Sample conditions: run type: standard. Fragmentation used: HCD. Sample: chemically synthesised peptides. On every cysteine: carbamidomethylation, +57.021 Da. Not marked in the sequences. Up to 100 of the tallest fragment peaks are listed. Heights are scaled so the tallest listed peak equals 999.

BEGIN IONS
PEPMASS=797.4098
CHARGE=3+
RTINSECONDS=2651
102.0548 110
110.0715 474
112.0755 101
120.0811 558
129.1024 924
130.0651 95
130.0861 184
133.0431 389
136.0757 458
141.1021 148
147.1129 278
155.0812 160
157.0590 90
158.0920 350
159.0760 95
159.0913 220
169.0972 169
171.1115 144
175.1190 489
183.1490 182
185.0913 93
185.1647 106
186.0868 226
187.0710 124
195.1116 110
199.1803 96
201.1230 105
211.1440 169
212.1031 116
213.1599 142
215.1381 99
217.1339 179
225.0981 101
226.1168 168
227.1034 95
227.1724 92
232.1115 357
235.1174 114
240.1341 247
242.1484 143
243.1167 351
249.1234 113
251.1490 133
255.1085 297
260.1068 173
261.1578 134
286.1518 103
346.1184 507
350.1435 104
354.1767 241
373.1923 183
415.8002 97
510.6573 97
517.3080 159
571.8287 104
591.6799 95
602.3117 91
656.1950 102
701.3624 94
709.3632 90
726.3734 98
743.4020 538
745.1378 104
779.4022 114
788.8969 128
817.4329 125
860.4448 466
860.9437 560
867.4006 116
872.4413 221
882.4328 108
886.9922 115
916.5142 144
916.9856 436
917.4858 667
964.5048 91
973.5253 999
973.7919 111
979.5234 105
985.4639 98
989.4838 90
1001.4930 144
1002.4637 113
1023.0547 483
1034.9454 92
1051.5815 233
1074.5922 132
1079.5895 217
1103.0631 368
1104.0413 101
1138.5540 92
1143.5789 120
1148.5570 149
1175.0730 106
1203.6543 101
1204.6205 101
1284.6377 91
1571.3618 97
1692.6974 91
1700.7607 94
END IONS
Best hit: NACVLLSQSRLFEEPELTQR
Probability correct: 0.99
Close rivals: none
Modifications: only the fixed ones; Theoretical neutral mass: 2389.2060 Da; Mass error: +0.7 ppm; Share of listed intensity explained: 42%; Cleavages seen: 12 of 19
Assigned peaks: {"imm E": 102.05, "imm F": 120.08, "imm C(cam)": 133.04, "a2+": 158.09, "y1+": 175.12, "b2+": 186.09, "y2-NH3+": 286.15, "b3+": 346.12, "int(CVL)": 373.19, "y4+": 517.31, "y11++": 709.36, "y6-NH3+": 726.37, "y6+": 743.40, "y14++": 860.44, "y14++ M+1": 860.94, "y7+": 872.44, "y15++": 916.99, "y15++ M+1": 917.49, "y16-H2O++": 964.50, "y16++": 973.53, "y8+": 1001.49, "y17++": 1023.05, "y18++": 1103.06, "y9+": 1148.56}